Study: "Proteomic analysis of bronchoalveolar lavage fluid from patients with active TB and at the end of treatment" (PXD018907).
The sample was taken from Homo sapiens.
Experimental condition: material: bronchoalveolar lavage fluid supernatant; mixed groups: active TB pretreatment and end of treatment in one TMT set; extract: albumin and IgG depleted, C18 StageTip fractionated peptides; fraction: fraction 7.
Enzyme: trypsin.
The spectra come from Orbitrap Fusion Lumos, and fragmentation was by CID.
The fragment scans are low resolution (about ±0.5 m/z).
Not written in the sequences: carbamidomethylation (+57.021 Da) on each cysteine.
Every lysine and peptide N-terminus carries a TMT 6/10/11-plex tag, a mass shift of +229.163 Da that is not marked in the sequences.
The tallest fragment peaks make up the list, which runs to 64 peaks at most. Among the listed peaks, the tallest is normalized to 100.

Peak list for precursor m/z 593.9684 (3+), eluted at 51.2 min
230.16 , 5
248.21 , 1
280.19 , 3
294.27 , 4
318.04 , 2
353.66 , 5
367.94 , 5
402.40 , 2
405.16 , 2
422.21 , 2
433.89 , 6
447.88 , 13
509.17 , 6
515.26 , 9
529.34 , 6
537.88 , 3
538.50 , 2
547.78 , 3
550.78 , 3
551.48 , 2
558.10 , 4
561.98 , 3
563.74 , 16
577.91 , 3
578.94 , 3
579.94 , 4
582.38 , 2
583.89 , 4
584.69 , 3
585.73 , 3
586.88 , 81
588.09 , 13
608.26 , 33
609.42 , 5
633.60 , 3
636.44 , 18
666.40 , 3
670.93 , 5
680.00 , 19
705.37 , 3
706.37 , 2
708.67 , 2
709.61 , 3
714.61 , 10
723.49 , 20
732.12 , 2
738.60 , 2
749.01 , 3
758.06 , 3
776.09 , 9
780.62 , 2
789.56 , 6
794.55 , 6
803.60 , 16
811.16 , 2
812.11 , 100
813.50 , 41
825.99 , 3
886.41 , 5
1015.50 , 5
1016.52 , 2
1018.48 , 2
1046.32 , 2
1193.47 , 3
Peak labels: [(422.21, "y3 +SCR"), (509.17, "y4 +S"), (608.26, "y5 +V"), (886.41, "y7 +YD"), (1046.32, "y8 +C"), (1193.47, "y9 +F"), (294.27, "b1++ +K"), (367.94, "b2++ +F"), (447.88, "b3++ +C"), (529.34, "b4++ +Y"), (586.88, "b5++ +D"), (636.44, "b6++ +V"), (680.00, "b7++ +S"), (803.60, "b9++ +SC"), (714.61, "b8-H2O++"), (723.49, "b8++ or y6"), (609.42, "y5 isotope")]
Potential peptides:
- KFCYDVSSCR | 0.99
Precursor mass error: -0.9 ppm; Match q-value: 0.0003; Source protein: Protein LEG1 homolog (LEG1, Q6P5S2); Residues: 167-176